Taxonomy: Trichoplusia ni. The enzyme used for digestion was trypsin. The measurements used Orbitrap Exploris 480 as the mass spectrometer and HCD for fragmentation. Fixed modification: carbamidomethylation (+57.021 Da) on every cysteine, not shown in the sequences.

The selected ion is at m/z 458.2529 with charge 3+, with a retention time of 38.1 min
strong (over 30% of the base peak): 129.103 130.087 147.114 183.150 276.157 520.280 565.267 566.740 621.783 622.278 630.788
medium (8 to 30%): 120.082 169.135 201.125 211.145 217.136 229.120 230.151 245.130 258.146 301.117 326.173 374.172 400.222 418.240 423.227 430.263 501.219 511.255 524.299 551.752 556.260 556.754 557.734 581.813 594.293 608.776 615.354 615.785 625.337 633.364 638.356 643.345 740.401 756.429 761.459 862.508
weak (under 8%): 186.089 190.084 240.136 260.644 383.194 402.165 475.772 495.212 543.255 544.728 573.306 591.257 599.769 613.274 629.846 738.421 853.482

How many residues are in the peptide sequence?
Length: 12 residues.

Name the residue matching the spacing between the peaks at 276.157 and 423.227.
For a gap of 147.070, the match is phenylalanine (F), with residue mass 147.068.

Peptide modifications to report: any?
No, nothing to report.

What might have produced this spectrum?
PLDGQTKLPFEK (prob. 0.99)

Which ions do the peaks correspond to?
F immonium 120.08, y1-18 129.10, y1-17 130.09, y1 147.11, a2 183.15, internal-GQ 186.09, internal-LD-28 201.13, b2 211.15, internal-PF-28 217.14, internal-LD 229.12, internal-TK 230.15, internal-PF 245.13, y2-18 258.15, y4^2 260.64, y2 276.16, internal-DGQ 301.12, b3 326.17, internal-PFE 374.17, b4 383.19, internal-DGQT 402.17, b8-18^2 418.24, y3 423.23, b9^2 475.77, b5 511.26, y4 520.28, y9^2 524.30, y10-17^2 573.31, y10^2 581.81, b6-18 594.29, y5-18 615.35, y11-17^2 629.85, y5 633.36, y11^2 638.36, b7 740.40, y6 761.46, b8 853.48, y7 862.51

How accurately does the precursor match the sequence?
m/z (calc) = 458.2539; error = -2.1 ppm.

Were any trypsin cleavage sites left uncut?
1 missed, following K7.